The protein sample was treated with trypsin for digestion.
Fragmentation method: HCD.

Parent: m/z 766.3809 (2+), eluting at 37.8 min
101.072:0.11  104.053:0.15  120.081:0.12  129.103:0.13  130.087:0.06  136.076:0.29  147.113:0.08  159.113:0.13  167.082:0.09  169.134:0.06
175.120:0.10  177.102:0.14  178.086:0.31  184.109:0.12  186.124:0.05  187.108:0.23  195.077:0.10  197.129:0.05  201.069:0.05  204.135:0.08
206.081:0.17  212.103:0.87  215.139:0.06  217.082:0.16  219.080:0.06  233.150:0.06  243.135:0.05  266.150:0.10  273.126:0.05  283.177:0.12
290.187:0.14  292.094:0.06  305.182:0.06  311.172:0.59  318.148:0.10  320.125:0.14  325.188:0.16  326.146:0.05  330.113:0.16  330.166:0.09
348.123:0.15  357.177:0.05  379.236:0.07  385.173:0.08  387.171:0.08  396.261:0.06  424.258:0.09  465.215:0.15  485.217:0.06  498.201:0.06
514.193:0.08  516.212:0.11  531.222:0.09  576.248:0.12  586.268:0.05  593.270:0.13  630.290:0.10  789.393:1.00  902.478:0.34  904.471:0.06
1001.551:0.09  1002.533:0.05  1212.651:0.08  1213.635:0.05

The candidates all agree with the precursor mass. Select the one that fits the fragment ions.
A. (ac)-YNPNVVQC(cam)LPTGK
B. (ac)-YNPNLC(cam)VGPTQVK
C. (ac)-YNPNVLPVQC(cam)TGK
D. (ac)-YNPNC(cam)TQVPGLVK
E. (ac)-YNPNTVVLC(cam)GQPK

Option C: (ac)-YNPNVLPVQC(cam)TGK.

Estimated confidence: confident
Assigned peaks:
789.393: y7
212.103: internal NP
311.172: internal PNV
902.478: y8
178.086: a1
136.076: imm. Y
187.108: y2-NH3
206.081: b1
325.188: internal PVQ
465.215: y4
320.125: b2
129.103: y1-H2O
593.270: y5
576.248: y5-NH3
184.109: internal NP-CO
101.072: imm. Q
630.290: b5
424.258: internal PNVL
531.222: b4
1001.551: y9
204.135: y2
1212.651: y11
514.193: b4-NH3
147.113: y1
305.182: y3
169.134: internal PV-CO
130.087: y1-NH3
485.217: internal PVQC(cam)
186.124: y2-H2O
326.146: internal NPN
197.129: internal PV
586.268: internal PVQC(cam)T